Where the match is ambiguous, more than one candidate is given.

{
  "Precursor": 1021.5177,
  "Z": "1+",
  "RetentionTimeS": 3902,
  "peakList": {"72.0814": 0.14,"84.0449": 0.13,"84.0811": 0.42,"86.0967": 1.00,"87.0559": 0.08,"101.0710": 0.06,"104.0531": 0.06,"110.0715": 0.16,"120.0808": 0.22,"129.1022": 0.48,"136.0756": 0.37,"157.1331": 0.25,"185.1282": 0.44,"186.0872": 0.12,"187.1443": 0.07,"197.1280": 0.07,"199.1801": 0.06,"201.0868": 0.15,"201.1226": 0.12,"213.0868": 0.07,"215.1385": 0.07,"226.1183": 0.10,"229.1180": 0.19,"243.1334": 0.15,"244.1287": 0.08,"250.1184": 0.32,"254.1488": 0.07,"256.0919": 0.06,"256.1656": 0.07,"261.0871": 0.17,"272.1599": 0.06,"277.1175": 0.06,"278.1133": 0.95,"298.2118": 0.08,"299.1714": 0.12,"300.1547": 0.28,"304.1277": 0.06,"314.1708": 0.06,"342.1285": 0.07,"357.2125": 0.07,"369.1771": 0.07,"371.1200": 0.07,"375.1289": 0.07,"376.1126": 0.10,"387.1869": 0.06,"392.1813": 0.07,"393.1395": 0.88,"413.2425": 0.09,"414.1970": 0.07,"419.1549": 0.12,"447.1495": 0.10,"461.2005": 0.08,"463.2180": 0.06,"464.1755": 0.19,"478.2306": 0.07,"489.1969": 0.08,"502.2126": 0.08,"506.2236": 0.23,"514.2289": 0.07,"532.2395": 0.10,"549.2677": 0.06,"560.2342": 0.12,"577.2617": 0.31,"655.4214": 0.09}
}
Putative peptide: NYDIAIAEL (confidence 0.98)
Modifications: none
Monoisotopic mass: 1020.5128 Da
Precursor error: -2.3 ppm
Protein match: Kinesin-like protein KIF20B (KIF20B, Q96Q89)
Position in protein: 939-947
Stretches of unproven order: N1-Y2, I6-L9
Fragment matches: 84.04 -> immonium E-H2O; 86.10 -> immonium L/I; 87.06 -> a1; 136.08 -> immonium Y; 157.13 -> IA-CO internal; 185.13 -> IA internal; 201.09 -> AE internal; 201.12 -> DI-CO internal; 229.12 -> DI internal; 243.13 -> y2-H2O; 250.12 -> a2; 256.17 -> AIA internal; 278.11 -> b2; 298.21 -> IAI internal; 300.15 -> DIA internal; 314.17 -> y3-H2O; 392.18 -> YDI internal; 393.14 -> b3; 413.24 -> DIAI internal; 463.22 -> YDIA internal; 478.23 -> a4; 489.20 -> b4-NH3; 506.22 -> b4; 549.27 -> a5; 560.23 -> b5-NH3; 577.26 -> b5

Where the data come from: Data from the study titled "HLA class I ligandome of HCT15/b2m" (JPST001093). This sample is of Homo sapiens origin. Take into account that no protease digestion was applied to these peptides. MS/MS acquired on Q Exactive.